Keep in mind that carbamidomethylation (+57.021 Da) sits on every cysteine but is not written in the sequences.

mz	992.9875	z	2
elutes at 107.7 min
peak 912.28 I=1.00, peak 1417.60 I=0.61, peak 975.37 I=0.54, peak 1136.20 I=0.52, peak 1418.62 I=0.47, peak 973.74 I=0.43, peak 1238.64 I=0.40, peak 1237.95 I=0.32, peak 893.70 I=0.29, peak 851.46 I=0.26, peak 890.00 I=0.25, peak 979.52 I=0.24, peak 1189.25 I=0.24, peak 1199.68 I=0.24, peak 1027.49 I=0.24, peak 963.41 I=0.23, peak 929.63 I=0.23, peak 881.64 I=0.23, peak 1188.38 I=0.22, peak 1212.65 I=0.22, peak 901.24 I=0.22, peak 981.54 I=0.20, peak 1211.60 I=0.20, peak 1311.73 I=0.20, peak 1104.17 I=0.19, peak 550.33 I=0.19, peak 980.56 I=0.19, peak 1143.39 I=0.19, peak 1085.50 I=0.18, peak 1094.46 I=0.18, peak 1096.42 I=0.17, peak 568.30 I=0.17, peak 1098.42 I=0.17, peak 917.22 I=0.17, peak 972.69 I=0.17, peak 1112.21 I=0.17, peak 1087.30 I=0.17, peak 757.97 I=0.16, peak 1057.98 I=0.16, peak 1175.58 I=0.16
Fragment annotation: 550.33 (b6-H2O); 568.30 (b6); 851.46 (y7 or y15^2); 890.00 (b16^2); 901.24 (y16^2); 1094.46 (y9); 1417.60 (y12); 1418.62 (y12 M+1)
Proposed peptide: SPVGVQPILNEHTFCVGM (confidence 85%)
Chemical formula: C87H137N23O26S2
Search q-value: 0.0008
Neutral mass: 1983.960 Da
Residues whose order the peaks leave open: S1-P2, V3-Q6, P7-L9, N10-V16, G17-M18

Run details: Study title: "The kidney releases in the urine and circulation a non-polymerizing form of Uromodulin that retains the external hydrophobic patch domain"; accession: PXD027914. Sample from Homo sapiens. Conditions of this sample: method: Orbitrap Fusion Lumos, trypsin digest, CID. The peptides come from proteins digested with trypsin. Ions fragmented via CID. MS2 resolution: low (0.5 m/z tolerance).